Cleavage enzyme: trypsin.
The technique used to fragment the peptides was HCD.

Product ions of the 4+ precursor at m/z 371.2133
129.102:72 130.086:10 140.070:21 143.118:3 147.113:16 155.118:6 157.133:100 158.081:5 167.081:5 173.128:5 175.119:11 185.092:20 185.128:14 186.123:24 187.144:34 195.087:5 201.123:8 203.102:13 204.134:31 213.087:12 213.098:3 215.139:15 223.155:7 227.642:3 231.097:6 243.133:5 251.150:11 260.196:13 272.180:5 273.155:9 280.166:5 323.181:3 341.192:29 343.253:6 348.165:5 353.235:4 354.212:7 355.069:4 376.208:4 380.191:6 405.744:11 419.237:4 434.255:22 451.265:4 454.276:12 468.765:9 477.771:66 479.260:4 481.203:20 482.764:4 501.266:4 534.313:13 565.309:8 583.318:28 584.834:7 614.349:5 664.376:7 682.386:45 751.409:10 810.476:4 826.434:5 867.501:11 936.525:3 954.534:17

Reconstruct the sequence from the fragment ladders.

The 4+ precursor at m/z 371.2133 corresponds to a neutral mass of 1480.824 Da.

The y-ion series, read from the C-terminus, with a start of 19.018 (water plus a proton):
y1 147.113: +128.095 = K
y2 204.134: +57.021 = G
y3 341.192: +137.058 = H
y4 454.276: +113.084 = L/I
y5 583.318: +129.042 = E
y6 682.386: +99.068 = V
y7 810.476: +128.090 = K
y8 867.501: +57.025 = G
y9 954.534: +87.033 = S
From the final y ion to the full peptide (MH+): 527.30 = an unresolved gap

That gives [gap 527.30]SGKVELHGK; these steps do not settle the rest. Mass does not tell L from I, so L stands for either.

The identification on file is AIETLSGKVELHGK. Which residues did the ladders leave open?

527.30: AIETL, 527.296 by calculation
The peptide's calculated mass is 1480.825 Da.

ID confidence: 99%
Annotated peaks:
147.113 y1
204.134 y2
341.192 y3
454.276 y4
227.642 y4^2+
583.318 y5
682.386 y6
810.476 y7
405.744 y7^2+
867.501 y8
434.255 y8^2+
954.534 y9
477.771 y9^2+
534.313 y10^2+
584.834 y11^2+
185.128 b2
129.102 y1-H2O
130.086 y1-NH3
186.123 y2-H2O
323.181 y3-H2O
565.309 y5-H2O
664.376 y6-H2O
936.525 y9-H2O
468.765 y9-H2O^2+
157.133 a2
173.128 internal LS-CO
187.144 internal TL-CO
195.087 internal HG
201.123 internal LS
203.102 internal ET-CO
213.087 internal ET-H2O
215.139 internal TL
223.155 internal LH-CO
231.097 internal ET
243.133 internal IE
251.150 internal LH
273.155 internal SGK
380.191 internal ELH
479.260 internal VELH